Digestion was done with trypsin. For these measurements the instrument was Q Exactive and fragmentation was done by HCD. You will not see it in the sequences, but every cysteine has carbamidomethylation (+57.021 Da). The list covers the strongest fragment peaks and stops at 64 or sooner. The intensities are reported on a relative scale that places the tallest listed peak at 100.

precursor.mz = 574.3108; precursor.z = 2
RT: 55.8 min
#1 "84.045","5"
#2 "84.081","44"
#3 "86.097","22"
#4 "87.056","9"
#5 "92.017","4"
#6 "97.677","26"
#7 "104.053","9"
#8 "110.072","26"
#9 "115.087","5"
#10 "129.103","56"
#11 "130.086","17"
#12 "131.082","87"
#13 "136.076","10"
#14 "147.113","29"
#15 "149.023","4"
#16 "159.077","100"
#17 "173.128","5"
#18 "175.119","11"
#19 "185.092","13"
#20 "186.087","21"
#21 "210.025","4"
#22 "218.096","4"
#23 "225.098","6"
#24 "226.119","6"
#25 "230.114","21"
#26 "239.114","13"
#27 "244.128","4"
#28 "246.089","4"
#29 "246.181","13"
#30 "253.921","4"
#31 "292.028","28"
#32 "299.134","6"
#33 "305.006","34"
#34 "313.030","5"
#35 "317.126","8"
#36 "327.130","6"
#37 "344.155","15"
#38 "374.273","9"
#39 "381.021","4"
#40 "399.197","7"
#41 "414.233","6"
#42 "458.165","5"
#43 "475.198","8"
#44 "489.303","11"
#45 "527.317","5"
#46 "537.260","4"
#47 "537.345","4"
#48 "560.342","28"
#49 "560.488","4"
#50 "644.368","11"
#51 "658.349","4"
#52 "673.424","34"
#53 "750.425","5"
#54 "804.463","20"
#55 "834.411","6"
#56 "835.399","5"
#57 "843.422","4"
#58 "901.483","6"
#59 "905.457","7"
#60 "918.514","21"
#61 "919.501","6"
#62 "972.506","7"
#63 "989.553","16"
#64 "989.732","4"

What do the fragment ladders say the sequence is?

The precursor's neutral mass is 1146.607 Da, given m/z 574.3108 and charge 2+.

y ions, from the C-terminus, starting at water plus a proton (19.018):
y1 147.113: +128.095 = K
y2 246.181: +99.068 = V
y3 374.273: +128.092 = K
y4 489.303: +115.030 = D
y5 560.342: +71.039 = A
y6 673.424: +113.082 = L/I
y7 804.463: +131.039 = M
y8 918.514: +114.051 = N
y9 989.553: +71.039 = A
MH+ - last y ion: 158.06 = possibly A + S, or G + T

Series: b; read from: N-terminus; start: a proton (1.007):
b2 159.077: +158.070 = possibly A + S, or G + T
b3 230.114: +71.037 = A
b4 344.155: +114.041 = N
b5 475.198: +131.043 = M

The steps fix [158.070]ANMLADKVK, where a mass stands for residues that they leave open. Leu and Ile weigh the same, so both are written L.

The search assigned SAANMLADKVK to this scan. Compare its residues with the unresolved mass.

SA accounts for the 158.070 gap (calc. 158.069).
Peptide mass: 1146.607 Da (calculated).

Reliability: 99%
Fragment annotation:
* 147.113 = y1
* 246.181 = y2
* 374.273 = y3
* 489.303 = y4
* 560.342 = y5
* 673.424 = y6
* 804.463 = y7
* 918.514 = y8
* 989.553 = y9
* 159.077 = b2
* 230.114 = b3
* 344.155 = b4
* 475.198 = b5
* 129.103 = y1-H2O
* 130.086 = y1-NH3
* 901.483 = y8-NH3
* 972.506 = y9-NH3
* 327.130 = b4-NH3
* 458.165 = b5-NH3
* 131.082 = a2
* 186.087 = int(AN)
* 218.096 = int(NM-CO)
* 244.128 = int(DK)
* 246.089 = int(NM)
* 317.126 = int(ANM)
* 414.233 = int(ADKV)
* 84.081 = K-NH3 immonium
* 86.097 = L/I immonium
* 87.056 = N immonium
* 104.053 = M immonium